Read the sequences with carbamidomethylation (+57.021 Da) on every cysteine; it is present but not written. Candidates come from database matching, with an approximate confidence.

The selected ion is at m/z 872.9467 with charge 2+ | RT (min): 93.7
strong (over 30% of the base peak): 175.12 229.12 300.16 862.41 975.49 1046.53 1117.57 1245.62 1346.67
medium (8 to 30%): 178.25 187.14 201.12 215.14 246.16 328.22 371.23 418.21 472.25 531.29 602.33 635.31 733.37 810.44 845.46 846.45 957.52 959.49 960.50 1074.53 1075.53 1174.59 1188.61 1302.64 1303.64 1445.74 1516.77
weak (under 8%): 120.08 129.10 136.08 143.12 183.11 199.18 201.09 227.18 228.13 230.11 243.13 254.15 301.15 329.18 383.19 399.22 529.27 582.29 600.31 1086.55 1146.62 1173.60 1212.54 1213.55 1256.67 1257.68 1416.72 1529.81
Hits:
  VEAVTGAAALEMALQDR	high
Calculated monoisotopic mass: 1743.8825 Da
Precursor error: -2.1 ppm
Intensity explained: 61%
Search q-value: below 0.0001
Neutral mass: 1743.879 Da
Annotated peaks: 1346.67 is y13; 1245.62 is y12; 300.16 is b3; 1117.57 is y10; 1046.53 is y9; 229.12 is b2; 975.49 is y8; 175.12 is y1; 862.41 is y7; 733.37 is y6; 1188.61 is y11; 201.12 is a2; 1445.74 is y14; 531.29 is y4; 602.33 is y5; 418.21 is y3; 230.11 is internal-TGA; 301.15 is internal-TGAA; 399.22 is b4; 329.18 is internal-AVTG; 243.13 is internal-LE; 201.09 is internal-EA
Looks chimeric with: TILLEVDNPLYPEAR, 2+, precursor 871.97. Ions: 215.14 is b2; 246.16 is y2; 328.22 is b3; 472.25 is y4; 635.31 is y5; 845.46 is y7; 959.49 is y8; 1173.60 is y10; 1302.64 is y11

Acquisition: Sample: Moorella thermoacetica ATCC 39073. Sample details: strain: ATCC 39073. Protease for the digest: trypsin. Spectra were acquired by HCD fragmentation; the instrument was Orbitrap Fusion Lumos.